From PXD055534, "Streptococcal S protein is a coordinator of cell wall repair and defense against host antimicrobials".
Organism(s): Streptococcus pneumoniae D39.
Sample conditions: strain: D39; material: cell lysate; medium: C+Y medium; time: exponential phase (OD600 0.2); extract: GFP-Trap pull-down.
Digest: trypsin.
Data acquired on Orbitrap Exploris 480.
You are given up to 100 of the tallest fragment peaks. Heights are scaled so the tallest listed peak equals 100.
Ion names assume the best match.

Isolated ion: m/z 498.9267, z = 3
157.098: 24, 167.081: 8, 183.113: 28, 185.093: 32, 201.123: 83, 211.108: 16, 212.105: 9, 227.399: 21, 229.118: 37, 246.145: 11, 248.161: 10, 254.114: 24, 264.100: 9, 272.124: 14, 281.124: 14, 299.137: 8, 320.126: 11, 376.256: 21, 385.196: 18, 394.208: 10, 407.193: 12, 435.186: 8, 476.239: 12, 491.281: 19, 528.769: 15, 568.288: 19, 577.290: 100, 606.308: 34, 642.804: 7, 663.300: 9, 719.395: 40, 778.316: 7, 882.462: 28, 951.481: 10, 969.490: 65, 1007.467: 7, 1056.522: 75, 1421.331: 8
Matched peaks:
ion	m/z
y(2)	248.16
y(3)	376.26
y(4)	491.28
y(4)(2+)	246.15
y(5)	606.31
y(6)	719.40
y(7)	882.46
y(8)	969.49
y(9)	1056.52
y(9)(2+)	528.77
y(10)(2+)	577.29
y(10)(3+)	385.20
b(2)	229.12
y(8)-H2O	951.48
y(8)-H2O(2+)	476.24
y(10)-H2O(2+)	568.29
b(2)-H2O	211.11
a(2)	201.12
int PS-CO	157.10
int PS-H2O	167.08
int PS	185.09
int PSS-H2O	254.11
int PSS	272.12
int PSSY	435.19
int PSSYLD	663.30
Rank 1: EVIPSSYLDDKTK
Confidence in the match: high
PTMs: none
Theoretical neutral mass: 1493.7613 Da
Error: -2.1 ppm
Intensity explained: 83%
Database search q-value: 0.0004
Protein: S-adenosylmethionine synthase (metK, Q04LE0)
Measured neutral mass: 1493.758 Da
Residues whose order the peaks leave open: E1-V2, T12-K13